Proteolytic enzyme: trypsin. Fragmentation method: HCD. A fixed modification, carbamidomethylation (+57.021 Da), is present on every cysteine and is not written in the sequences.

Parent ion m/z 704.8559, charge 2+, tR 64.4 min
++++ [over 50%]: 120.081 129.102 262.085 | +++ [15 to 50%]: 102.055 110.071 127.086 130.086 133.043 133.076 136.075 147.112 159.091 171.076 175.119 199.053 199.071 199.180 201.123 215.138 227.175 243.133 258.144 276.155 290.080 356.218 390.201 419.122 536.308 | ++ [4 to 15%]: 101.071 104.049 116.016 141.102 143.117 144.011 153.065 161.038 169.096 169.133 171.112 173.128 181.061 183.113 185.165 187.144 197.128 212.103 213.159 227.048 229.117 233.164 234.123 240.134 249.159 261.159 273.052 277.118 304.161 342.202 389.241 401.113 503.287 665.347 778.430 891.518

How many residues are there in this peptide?
11 residues in total.

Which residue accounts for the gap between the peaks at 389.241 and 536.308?
A difference of 147.067 is observed; it matches phenylalanine (F), residue mass 147.068.

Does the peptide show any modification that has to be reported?
No modification to report.

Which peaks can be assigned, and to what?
{"147.112": "y1", "276.155": "y2", "389.241": "y3", "536.308": "y4", "665.347": "y5", "778.430": "y6", "891.518": "y7", "290.080": "b2", "419.122": "b3", "129.102": "y1-H2O", "130.086": "y1-NH3", "258.144": "y2-H2O", "401.113": "b3-H2O", "133.043": "a1", "262.085": "a2", "342.202": "internal EVL", "356.218": "internal LLE", "390.201": "internal LEF", "503.287": "internal LLEF", "102.055": "imm. E", "120.081": "imm. F"}

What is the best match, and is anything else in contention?
CEEVLLEFIEK 99%

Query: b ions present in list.
b2 and b3.

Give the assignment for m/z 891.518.
The peak at m/z 891.518 is assigned to y7, which represents the last 7 residues (LLEFIEK), charge 1+.